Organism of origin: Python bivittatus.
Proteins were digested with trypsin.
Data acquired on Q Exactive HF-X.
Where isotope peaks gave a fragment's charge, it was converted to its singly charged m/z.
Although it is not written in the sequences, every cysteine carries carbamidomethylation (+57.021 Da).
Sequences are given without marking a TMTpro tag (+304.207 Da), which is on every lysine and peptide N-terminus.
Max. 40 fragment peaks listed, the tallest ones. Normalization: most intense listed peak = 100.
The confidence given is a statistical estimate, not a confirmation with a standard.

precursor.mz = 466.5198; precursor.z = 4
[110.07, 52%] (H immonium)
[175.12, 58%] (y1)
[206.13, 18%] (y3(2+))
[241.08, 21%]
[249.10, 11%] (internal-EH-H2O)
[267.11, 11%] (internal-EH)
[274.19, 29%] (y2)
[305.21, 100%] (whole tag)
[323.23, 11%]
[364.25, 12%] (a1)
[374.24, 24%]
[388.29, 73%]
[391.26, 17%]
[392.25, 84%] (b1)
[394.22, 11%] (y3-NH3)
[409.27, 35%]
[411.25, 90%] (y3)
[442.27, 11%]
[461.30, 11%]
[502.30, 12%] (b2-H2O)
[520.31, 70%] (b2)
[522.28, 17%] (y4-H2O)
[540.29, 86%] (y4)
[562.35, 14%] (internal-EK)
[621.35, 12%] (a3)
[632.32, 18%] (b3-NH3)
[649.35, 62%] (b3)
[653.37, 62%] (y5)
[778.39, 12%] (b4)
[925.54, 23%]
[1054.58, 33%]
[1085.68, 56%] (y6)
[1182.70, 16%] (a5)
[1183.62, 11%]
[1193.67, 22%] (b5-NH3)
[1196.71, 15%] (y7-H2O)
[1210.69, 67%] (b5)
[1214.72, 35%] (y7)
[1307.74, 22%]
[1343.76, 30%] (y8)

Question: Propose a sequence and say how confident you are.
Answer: {"SQEEKLEHVR": 0.99}

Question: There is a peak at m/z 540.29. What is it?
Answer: At m/z 540.29: y4, corresponding to the last 4 residues (EHVR), charge 1+.

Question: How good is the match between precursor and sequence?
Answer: Error in ppm: -0.3 (calculated m/z 466.5200).